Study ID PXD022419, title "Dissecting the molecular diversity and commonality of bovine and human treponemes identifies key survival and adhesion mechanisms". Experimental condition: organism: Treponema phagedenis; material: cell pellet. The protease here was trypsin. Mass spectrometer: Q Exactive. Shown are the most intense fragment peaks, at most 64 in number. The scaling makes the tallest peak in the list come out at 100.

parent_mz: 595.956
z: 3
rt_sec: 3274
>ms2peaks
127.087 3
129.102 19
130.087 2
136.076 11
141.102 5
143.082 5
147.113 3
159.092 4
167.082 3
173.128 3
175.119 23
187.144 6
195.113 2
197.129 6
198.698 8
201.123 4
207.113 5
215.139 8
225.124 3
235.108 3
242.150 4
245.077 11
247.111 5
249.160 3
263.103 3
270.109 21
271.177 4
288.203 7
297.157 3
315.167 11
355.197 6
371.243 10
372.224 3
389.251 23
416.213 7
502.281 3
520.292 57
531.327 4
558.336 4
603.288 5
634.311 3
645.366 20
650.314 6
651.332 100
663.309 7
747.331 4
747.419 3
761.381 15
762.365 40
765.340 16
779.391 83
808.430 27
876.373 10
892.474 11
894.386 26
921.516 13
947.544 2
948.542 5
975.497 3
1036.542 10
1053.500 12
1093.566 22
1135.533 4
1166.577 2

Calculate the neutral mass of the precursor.
1784.846 Da, from (m/z − 1.00728) × 3.

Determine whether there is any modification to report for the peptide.
The answer is no.

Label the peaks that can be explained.
175.119  y1
187.144  internal TI-CO
197.129  internal TI-H2O
207.113  internal SF-CO
215.139  internal TI
235.108  internal SF
242.150  internal LQ
245.077  internal DE
263.103  internal FD
271.177  y2-NH3
288.203  y2
297.157  b3-H2O
315.167  b3
371.243  y3-H2O
372.224  y3-NH3
389.251  y3
416.213  b4
502.281  y4-H2O
520.292  y4
634.311  y5-NH3
650.314  b6
651.332  y5
747.331  b7-H2O
761.381  y6-H2O
762.365  y6-NH3
765.340  b7
779.391  y6
876.373  b8-H2O
892.474  y7
894.386  b8
1135.533  b10

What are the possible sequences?
GKETSFDELQMMTIR, 0.99

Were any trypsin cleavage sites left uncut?
Total missed: 1 (after K2).